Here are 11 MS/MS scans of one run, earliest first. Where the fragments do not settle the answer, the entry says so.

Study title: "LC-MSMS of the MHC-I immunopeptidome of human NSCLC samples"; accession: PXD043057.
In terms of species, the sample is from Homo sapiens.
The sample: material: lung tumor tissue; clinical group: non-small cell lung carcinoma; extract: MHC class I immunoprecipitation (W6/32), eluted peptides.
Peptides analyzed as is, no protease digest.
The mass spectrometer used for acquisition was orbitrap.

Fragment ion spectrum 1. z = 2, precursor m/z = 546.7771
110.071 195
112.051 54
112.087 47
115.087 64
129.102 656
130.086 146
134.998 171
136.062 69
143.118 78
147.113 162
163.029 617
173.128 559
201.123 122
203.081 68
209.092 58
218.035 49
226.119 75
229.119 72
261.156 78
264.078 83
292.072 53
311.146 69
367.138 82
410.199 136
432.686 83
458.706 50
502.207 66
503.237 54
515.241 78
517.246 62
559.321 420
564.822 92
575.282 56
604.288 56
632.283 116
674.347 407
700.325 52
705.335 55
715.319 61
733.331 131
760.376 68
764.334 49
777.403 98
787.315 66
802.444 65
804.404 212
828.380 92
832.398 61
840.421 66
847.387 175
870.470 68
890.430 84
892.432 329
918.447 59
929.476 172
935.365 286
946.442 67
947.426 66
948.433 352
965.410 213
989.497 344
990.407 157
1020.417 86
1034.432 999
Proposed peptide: RSMQETVNK (90%)
Chemical formula: C43H77N15O16S
Precursor error: +0.3 ppm
Backbone bonds with an ion: 5 of 8
Taxon: Homo sapiens
Fragment assignments:
110.071 195 ?
112.051 54 ?
112.087 47 imm. R-NH3
115.087 64 ?
129.102 656 y1-H2O
130.086 146 y1-NH3
134.998 171 ?
136.062 69 ?
143.118 78 ?
147.113 162 y1
163.029 617 ?
173.128 559 ?
201.123 122 ?
203.081 68 ?
209.092 58 ?
218.035 49 ?
226.119 75 ?
229.119 72 ?
261.156 78 y2
264.078 83 ?
292.072 53 ?
311.146 69 ?
367.138 82 ?
410.199 136 ?
432.686 83 ?
458.706 50 ?
502.207 66 ?
503.237 54 b4
515.241 78 ?
517.246 62 ?
559.321 420 ?
564.822 92 ?
575.282 56 ?
604.288 56 a5
632.283 116 b5
674.347 407 ?
700.325 52 ?
705.335 55 a6
715.319 61 b6-H2O
733.331 131 b6
760.376 68 ?
764.334 49 ?
777.403 98 ?
787.315 66 ?
802.444 65 ?
804.404 212 a7
828.380 92 ?
832.398 61 b7
840.421 66 ?
847.387 175 ?
870.470 68 ?
890.430 84 ?
892.432 329 ?
918.447 59 a8
929.476 172 ?
935.365 286 ?
946.442 67 b8
947.426 66 ?
948.433 352 ?
965.410 213 ?
989.497 344 ?
990.407 157 ?
1020.417 86 ?
1034.432 999 ?

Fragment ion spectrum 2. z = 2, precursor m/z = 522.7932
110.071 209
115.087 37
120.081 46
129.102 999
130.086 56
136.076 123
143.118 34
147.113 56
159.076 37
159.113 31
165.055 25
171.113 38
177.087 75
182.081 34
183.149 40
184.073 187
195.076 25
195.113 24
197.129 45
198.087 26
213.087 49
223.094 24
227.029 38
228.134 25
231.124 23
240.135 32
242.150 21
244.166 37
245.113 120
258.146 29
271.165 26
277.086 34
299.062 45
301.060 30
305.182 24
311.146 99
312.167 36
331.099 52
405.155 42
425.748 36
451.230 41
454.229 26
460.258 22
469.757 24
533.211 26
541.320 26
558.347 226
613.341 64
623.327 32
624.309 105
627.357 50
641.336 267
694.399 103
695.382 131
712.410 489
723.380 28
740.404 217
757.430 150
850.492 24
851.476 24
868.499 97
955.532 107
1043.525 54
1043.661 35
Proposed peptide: QLRENVKSA (90%)
Chemical formula: C43H77N15O15
Precursor error: -0.5 ppm
Backbone bonds with an ion: 5 of 8
Taxon: Homo sapiens
Fragment assignments:
110.071 209 ?
115.087 37 ?
120.081 46 ?
129.102 999 ?
130.086 56 ?
136.076 123 ?
143.118 34 ?
147.113 56 ?
159.076 37 y2-H2O
159.113 31 ?
165.055 25 ?
171.113 38 ?
177.087 75 y2
182.081 34 ?
183.149 40 ?
184.073 187 ?
195.076 25 ?
195.113 24 ?
197.129 45 ?
198.087 26 ?
213.087 49 ?
223.094 24 ?
227.029 38 ?
228.134 25 ?
231.124 23 ?
240.135 32 ?
242.150 21 b2
244.166 37 ?
245.113 120 ?
258.146 29 ?
271.165 26 ?
277.086 34 ?
299.062 45 ?
301.060 30 ?
305.182 24 y3
311.146 99 ?
312.167 36 b5-H2O++
331.099 52 ?
405.155 42 ?
425.748 36 b7-H2O++
451.230 41 ?
454.229 26 ?
460.258 22 ?
469.757 24 b8-NH3++
533.211 26 ?
541.320 26 ?
558.347 226 ?
613.341 64 a5
623.327 32 b5-H2O
624.309 105 b5-NH3
627.357 50 ?
641.336 267 b5
694.399 103 ?
695.382 131 ?
712.410 489 a6
723.380 28 b6-NH3
740.404 217 b6
757.430 150 ?
850.492 24 b7-H2O
851.476 24 b7-NH3
868.499 97 b7
955.532 107 b8
1043.525 54 ?
1043.661 35 ?

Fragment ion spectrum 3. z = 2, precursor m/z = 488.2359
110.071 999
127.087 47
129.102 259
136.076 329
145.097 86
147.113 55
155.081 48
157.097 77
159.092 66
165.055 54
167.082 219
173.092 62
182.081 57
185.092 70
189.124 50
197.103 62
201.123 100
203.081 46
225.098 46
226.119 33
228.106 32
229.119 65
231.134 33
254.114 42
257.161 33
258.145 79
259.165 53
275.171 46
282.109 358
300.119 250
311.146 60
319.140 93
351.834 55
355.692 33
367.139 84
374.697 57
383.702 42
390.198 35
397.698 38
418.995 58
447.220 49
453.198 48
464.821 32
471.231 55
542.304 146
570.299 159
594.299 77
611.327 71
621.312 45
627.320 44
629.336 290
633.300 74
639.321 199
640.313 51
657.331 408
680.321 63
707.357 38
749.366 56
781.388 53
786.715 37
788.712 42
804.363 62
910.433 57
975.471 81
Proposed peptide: QREGVSHY (75%)
Fragment assignments:
110.071 999 imm. H
127.087 47 ?
129.102 259 ?
136.076 329 imm. Y
145.097 86 ?
147.113 55 ?
155.081 48 ?
157.097 77 ?
159.092 66 ?
165.055 54 ?
167.082 219 ?
173.092 62 ?
182.081 57 y1
185.092 70 ?
189.124 50 ?
197.103 62 ?
201.123 100 ?
203.081 46 ?
225.098 46 ?
226.119 33 ?
228.106 32 ?
229.119 65 ?
231.134 33 ?
254.114 42 ?
257.161 33 ?
258.145 79 ?
259.165 53 ?
275.171 46 ?
282.109 358 ?
300.119 250 ?
311.146 60 ?
319.140 93 y2
351.834 55 ?
355.692 33 ?
367.139 84 ?
374.697 57 ?
383.702 42 ?
390.198 35 ?
397.698 38 b7++
418.995 58 ?
447.220 49 ?
453.198 48 ?
464.821 32 ?
471.231 55 b4
542.304 146 a5
570.299 159 b5
594.299 77 ?
611.327 71 ?
621.312 45 ?
627.320 44 ?
629.336 290 a6
633.300 74 ?
639.321 199 b6-H2O
640.313 51 ?
657.331 408 b6
680.321 63 ?
707.357 38 ?
749.366 56 ?
781.388 53 ?
786.715 37 ?
788.712 42 ?
804.363 62 ?
910.433 57 ?
975.471 81 ?
Another precursor seems to contribute: ATGNWGDQK [z=2] - y1 147.113, b2 173.092, y2 275.171, y3 390.198, y4 447.220, y5 633.300, y7 804.363

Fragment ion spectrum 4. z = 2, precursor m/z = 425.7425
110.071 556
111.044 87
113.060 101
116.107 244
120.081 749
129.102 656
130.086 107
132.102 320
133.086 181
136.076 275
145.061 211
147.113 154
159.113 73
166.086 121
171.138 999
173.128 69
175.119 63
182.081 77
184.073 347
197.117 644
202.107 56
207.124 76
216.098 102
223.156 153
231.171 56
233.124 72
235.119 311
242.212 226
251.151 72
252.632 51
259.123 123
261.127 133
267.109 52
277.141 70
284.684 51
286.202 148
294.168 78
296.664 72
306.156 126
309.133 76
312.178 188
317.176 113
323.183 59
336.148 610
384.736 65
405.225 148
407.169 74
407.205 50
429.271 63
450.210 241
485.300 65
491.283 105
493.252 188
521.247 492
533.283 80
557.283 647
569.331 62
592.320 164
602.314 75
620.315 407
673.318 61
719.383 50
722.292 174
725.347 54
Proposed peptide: SGAPHAVVL (90%)
Chemical formula: C38H63N11O11
Precursor error: -0.5 ppm
Backbone bonds with an ion: 6 of 8
Taxon: Homo sapiens
Fragment assignments:
110.071 556 imm. H
111.044 87 ?
113.060 101 ?
116.107 244 ?
120.081 749 ?
129.102 656 ?
130.086 107 ?
132.102 320 y1
133.086 181 ?
136.076 275 ?
145.061 211 b2
147.113 154 ?
159.113 73 ?
166.086 121 ?
171.138 999 ?
173.128 69 ?
175.119 63 ?
182.081 77 ?
184.073 347 ?
197.117 644 ?
202.107 56 ?
207.124 76 ?
216.098 102 b3
223.156 153 ?
231.171 56 y2
233.124 72 ?
235.119 311 ?
242.212 226 ?
251.151 72 ?
252.632 51 ?
259.123 123 ?
261.127 133 b6++
267.109 52 ?
277.141 70 ?
284.684 51 ?
286.202 148 ?
294.168 78 ?
296.664 72 ?
306.156 126 int APH
309.133 76 ?
312.178 188 ?
317.176 113 ?
323.183 59 ?
336.148 610 ?
384.736 65 ?
405.225 148 int PHAV
407.169 74 ?
407.205 50 ?
429.271 63 ?
450.210 241 b5
485.300 65 ?
491.283 105 ?
493.252 188 a6
521.247 492 b6
533.283 80 ?
557.283 647 ?
569.331 62 ?
592.320 164 a7
602.314 75 ?
620.315 407 b7
673.318 61 ?
719.383 50 b8
722.292 174 ?
725.347 54 ?

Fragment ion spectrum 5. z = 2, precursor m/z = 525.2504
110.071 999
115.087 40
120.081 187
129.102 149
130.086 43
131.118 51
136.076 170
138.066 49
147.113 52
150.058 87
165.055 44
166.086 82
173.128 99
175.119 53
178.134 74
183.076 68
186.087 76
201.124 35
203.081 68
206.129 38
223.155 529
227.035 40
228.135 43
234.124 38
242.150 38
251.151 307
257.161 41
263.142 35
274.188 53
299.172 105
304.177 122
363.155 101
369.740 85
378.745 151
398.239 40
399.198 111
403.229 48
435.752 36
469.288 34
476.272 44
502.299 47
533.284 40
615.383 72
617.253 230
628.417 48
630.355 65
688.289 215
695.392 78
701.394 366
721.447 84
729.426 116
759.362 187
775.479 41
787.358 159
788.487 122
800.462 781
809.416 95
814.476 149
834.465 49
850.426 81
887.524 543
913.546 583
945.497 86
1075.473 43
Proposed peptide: RTDEDAVLM (55%)
Fragment assignments:
110.071 999 ?
115.087 40 ?
120.081 187 ?
129.102 149 ?
130.086 43 ?
131.118 51 ?
136.076 170 ?
138.066 49 ?
147.113 52 ?
150.058 87 y1
165.055 44 ?
166.086 82 ?
173.128 99 ?
175.119 53 ?
178.134 74 ?
183.076 68 ?
186.087 76 ?
201.124 35 ?
203.081 68 ?
206.129 38 ?
223.155 529 ?
227.035 40 ?
228.135 43 ?
234.124 38 ?
242.150 38 ?
251.151 307 ?
257.161 41 ?
263.142 35 y2
274.188 53 ?
299.172 105 ?
304.177 122 ?
363.155 101 ?
369.740 85 ?
378.745 151 ?
398.239 40 ?
399.198 111 ?
403.229 48 ?
435.752 36 ?
469.288 34 ?
476.272 44 ?
502.299 47 ?
533.284 40 ?
615.383 72 ?
617.253 230 b5
628.417 48 ?
630.355 65 ?
688.289 215 b6
695.392 78 ?
701.394 366 ?
721.447 84 ?
729.426 116 ?
759.362 187 a7
775.479 41 ?
787.358 159 b7
788.487 122 ?
800.462 781 ?
809.416 95 ?
814.476 149 ?
834.465 49 ?
850.426 81 ?
887.524 543 ?
913.546 583 ?
945.497 86 ?
1075.473 43 ?
Another precursor seems to contribute: HLANIVERV [z=2] - b2 251.151, y2 274.188, y3 403.229, y4 502.299, y5 615.383, y6 729.426, y7 800.462, y8 913.546

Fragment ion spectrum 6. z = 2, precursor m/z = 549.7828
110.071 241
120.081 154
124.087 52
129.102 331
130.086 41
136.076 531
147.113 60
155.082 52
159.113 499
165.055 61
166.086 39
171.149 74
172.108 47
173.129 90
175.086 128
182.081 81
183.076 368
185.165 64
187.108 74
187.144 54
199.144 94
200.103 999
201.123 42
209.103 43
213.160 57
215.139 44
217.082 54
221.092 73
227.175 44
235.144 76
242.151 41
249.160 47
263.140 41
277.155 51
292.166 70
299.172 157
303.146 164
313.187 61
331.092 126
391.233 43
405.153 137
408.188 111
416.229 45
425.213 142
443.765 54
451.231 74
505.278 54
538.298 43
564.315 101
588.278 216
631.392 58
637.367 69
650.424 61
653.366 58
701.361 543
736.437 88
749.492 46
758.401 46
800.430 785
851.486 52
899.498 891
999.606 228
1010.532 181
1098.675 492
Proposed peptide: unidentified

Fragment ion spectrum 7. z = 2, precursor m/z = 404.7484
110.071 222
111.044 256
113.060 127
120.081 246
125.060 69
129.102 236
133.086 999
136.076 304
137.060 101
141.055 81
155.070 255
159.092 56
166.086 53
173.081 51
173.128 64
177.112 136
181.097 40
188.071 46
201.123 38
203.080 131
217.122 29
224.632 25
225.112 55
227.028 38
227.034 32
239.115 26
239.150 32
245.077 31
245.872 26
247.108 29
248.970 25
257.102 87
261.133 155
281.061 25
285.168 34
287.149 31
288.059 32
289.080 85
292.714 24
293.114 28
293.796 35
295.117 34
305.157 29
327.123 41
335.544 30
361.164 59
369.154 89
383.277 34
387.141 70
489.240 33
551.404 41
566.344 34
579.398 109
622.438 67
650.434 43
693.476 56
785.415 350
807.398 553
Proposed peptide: no peptide assigned

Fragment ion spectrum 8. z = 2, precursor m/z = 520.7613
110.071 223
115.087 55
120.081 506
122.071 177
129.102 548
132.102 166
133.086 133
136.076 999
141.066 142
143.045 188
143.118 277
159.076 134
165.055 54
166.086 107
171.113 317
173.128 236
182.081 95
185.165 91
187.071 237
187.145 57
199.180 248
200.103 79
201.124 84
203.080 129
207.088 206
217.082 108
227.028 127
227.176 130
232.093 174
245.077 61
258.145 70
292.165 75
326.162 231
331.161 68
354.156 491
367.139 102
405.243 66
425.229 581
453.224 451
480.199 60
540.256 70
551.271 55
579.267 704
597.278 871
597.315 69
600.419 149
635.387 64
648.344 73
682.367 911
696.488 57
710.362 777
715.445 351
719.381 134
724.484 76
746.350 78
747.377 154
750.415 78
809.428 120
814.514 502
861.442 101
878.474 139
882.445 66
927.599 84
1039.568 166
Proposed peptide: not identified

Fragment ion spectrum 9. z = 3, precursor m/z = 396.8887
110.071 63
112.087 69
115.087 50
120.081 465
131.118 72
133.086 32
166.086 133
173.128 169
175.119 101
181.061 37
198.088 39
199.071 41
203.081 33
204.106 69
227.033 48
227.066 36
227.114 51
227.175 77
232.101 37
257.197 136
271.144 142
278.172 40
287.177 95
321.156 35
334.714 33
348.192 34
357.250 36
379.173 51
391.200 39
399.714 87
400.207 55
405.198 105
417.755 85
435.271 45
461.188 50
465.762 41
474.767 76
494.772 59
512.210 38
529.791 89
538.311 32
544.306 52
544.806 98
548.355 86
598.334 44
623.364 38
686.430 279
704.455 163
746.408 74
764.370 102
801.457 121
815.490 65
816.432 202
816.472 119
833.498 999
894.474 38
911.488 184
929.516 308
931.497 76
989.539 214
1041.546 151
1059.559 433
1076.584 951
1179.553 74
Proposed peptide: TVSRFFLYR (80%)
Fragment assignments:
110.071 63 ?
112.087 69 imm. R-NH3
115.087 50 ?
120.081 465 imm. F
131.118 72 ?
133.086 32 ?
166.086 133 ?
173.128 169 a2
175.119 101 y1
181.061 37 ?
198.088 39 ?
199.071 41 ?
203.081 33 ?
204.106 69 ?
227.033 48 ?
227.066 36 ?
227.114 51 ?
227.175 77 ?
232.101 37 ?
257.197 136 ?
271.144 142 ?
278.172 40 ?
287.177 95 ?
321.156 35 y2-NH3
334.714 33 ?
348.192 34 ?
357.250 36 ?
379.173 51 ?
391.200 39 ?
399.714 87 ?
400.207 55 ?
405.198 105 ?
417.755 85 ?
435.271 45 ?
461.188 50 ?
465.762 41 ?
474.767 76 ?
494.772 59 y7++
512.210 38 ?
529.791 89 ?
538.311 32 ?
544.306 52 y8++
544.806 98 ?
548.355 86 ?
598.334 44 y4
623.364 38 ?
686.430 279 ?
704.455 163 ?
746.408 74 ?
764.370 102 ?
801.457 121 ?
815.490 65 ?
816.432 202 ?
816.472 119 ?
833.498 999 ?
894.474 38 ?
911.488 184 ?
929.516 308 ?
931.497 76 ?
989.539 214 ?
1041.546 151 ?
1059.559 433 ?
1076.584 951 ?
1179.553 74 ?
Another precursor seems to contribute: IQDERLRIF [z=3] - y1 166.086, y3 435.271, y4 548.355, y5 704.455, y6 833.498, y8 1076.584

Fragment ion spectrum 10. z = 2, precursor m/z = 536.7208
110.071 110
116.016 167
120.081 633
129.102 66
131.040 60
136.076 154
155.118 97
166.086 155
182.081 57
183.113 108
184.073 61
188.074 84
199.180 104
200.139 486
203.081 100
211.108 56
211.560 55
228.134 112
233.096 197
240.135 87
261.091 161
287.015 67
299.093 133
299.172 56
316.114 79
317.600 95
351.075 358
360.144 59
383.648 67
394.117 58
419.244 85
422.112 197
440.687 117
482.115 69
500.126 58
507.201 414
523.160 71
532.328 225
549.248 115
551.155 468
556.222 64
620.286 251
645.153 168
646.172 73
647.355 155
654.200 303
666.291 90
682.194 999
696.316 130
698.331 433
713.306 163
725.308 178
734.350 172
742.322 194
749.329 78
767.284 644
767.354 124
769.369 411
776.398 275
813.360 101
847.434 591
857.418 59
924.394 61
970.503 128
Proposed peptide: unknown

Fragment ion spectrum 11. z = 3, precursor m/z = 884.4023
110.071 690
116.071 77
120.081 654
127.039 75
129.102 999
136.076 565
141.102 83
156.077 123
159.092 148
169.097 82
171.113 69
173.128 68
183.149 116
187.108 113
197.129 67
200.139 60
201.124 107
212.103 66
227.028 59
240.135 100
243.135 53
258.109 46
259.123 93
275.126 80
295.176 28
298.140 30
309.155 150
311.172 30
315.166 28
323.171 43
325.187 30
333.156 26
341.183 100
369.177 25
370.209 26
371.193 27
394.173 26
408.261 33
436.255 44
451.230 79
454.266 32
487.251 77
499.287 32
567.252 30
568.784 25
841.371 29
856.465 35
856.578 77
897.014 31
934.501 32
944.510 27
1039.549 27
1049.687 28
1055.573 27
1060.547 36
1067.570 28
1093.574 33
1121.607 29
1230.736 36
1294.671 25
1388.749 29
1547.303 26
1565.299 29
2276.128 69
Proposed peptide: no reliable match